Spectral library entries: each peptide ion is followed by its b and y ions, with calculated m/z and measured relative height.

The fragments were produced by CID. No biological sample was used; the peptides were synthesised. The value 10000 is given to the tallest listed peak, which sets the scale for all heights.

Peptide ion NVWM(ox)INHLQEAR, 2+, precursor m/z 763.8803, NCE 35
246.156 [1666] y2
375.199 [1333] y3
377.204 [333] y6^2
400.198 [1333] b3
434.225 [333] y7^2
490.767 [1000] y8^2
503.257 [2666] y4
547.233 [2333] b4
564.285 [1333] y9^2
576.785 [333] b9^2
616.341 [3000] y5
641.306 [667] b10^2
657.325 [10000] y10^2
660.317 [1000] b5
676.824 [333] b11^2
706.859 [3333] y11^2
753.400 [3000] y6
867.443 [6001] y7
911.419 [1333] b7
980.527 [3333] y8
1024.503 [1666] b8
1127.563 [2333] y9
1152.562 [1333] b9
1281.604 [2333] b10
1313.642 [1000] y10
1352.642 [1000] b11

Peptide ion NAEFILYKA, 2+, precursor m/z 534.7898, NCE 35
186.087 [1000] b2
218.150 [1100] y2
247.652 [700] y4^2
315.130 [1100] b3
377.729 [100] y6^2
381.213 [1400] y3
442.250 [200] y7^2
462.198 [1000] b4
477.768 [500] y8^2
490.266 [10000] b8^2
494.297 [1600] y4
575.282 [2300] b5
607.381 [1300] y5
688.366 [2900] b6
754.450 [2900] y6
851.430 [6602] b7
883.492 [3301] y7
954.529 [200] y8
979.525 [400] b8

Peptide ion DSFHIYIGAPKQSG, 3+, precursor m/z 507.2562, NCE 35
163.071 [238] y2
203.066 [238] b2
244.100 [714] b4^2
258.642 [4167] y5^2
291.130 [238] y3
294.161 [595] y6^2
322.672 [952] y7^2
379.214 [833] y8^2
382.174 [476] b6^2
419.225 [595] y4
438.716 [5596] b7^2
467.227 [3452] b8^2
487.194 [357] b4
516.278 [10000] y5
517.287 [2739] y10^2
551.272 [357] b10^2
585.817 [238] y11^2
587.315 [714] y6
600.278 [238] b5
615.319 [595] b11^2
644.336 [3572] y7
659.351 [1071] y12^2
679.349 [3572] b12^2
702.867 [238] y13^2
722.865 [2856] b13^2
757.420 [238] y8
763.341 [2142] b6
876.425 [1548] b7
933.446 [952] b8
1004.484 [1310] b9

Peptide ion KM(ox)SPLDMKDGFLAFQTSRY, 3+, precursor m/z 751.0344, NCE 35
276.138 [306] b2
327.664 [102] y5^2
338.182 [204] y2
344.670 [306] b6^2
363.170 [306] b3
401.198 [102] y6^2
410.191 [306] b7^2
425.214 [510] y3
460.222 [102] b4
474.238 [306] b8^2
493.259 [612] y8^2
526.262 [1428] y4
531.752 [510] b9^2
560.262 [510] b10^2
573.307 [510] b5
595.304 [612] y10^2
633.797 [816] b11^2
652.817 [3367] y11^2
654.321 [3062] y5
688.333 [2449] b6
690.339 [10000] b12^2
716.865 [1837] y12^2
725.857 [2245] b13^2
782.385 [4285] y13^2
799.391 [816] b14^2
801.389 [3979] y6
819.374 [1632] b7
839.898 [306] y14^2
863.421 [714] b15^2
872.426 [3774] y7
896.440 [306] y15^2
913.944 [408] b16^2
944.967 [1428] y16^2
947.469 [612] b8
957.460 [714] b17^2
985.510 [1837] y8
988.483 [2959] y17^2
1035.511 [1428] b18^2
1062.000 [2245] y18^2
1062.496 [3572] b9
1132.579 [306] y9
1189.600 [714] y10
1304.627 [510] y11

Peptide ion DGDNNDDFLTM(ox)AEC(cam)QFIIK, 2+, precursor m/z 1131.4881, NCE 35
373.281 [500] y3
402.126 [100] b4
516.168 [400] b5
520.349 [1000] y4
578.280 [100] y9^2
631.195 [700] b6
648.408 [600] y5
685.346 [200] y11^2
746.222 [700] b7
808.439 [3401] y6
816.394 [300] y13^2
873.907 [200] y14^2
893.291 [1200] b8
930.929 [400] y15^2
937.481 [3000] y7
987.950 [2000] y16^2
1006.375 [2800] b9
1008.518 [6201] y8
1045.464 [700] y17^2
1073.975 [1200] y18^2
1107.422 [1400] b10
1155.554 [3899] y9
1254.458 [1100] b11
1256.601 [10000] y10
1325.495 [1000] b12
1369.685 [5000] y11
1454.538 [1200] b13
1516.754 [2300] y12
1614.568 [400] b14
1631.781 [1300] y13
1742.627 [300] b15
1746.808 [600] y14
1860.851 [200] y15
1889.695 [600] b16